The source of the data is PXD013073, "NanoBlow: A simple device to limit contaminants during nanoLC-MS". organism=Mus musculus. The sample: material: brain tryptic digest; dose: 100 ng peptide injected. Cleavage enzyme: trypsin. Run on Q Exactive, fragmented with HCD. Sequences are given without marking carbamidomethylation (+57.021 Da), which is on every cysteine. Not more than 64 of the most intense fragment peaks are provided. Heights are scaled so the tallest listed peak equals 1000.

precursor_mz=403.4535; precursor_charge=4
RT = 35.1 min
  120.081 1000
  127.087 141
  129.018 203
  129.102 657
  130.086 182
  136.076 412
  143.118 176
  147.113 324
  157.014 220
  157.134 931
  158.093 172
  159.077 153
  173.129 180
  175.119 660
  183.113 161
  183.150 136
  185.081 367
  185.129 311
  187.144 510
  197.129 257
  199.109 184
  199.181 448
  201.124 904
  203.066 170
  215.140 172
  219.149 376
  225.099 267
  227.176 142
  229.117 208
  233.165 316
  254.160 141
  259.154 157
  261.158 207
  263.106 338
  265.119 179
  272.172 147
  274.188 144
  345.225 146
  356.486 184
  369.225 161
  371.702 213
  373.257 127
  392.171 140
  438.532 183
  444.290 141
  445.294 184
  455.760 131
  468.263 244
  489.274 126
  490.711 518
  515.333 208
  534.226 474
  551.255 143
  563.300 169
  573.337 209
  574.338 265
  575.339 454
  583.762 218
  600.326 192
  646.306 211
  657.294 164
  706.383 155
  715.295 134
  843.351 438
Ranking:
#1 ALIFVSHGAGEHCGR [0.99]
PTMs: only the fixed ones | Elemental formula: C69H107N23O20S | Error: +4.1 ppm | Cleavages seen: 10 of 14 | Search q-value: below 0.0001 | From protein: Monoglyceride lipase (Mgll, O35678) | Location: 43-57 | Species: Mus musculus | Neutral mass: 1609.785 Da
Assigned peaks: 120.081 (immonium F) | 157.134 (a2) | 175.119 (y1) | 490.711 (y9^2) | 534.226 (y10^2) | 843.351 (y8) | 185.129 (b2) | 468.263 (b10-H2O^2) | 583.762 (y11^2) | 356.486 (y10^3) | 438.532 (y12^3) | 265.119 (y4^2) | 158.093 (y1-NH3) | 657.294 (y12^2) | 392.171 (y3) | 715.295 (y6)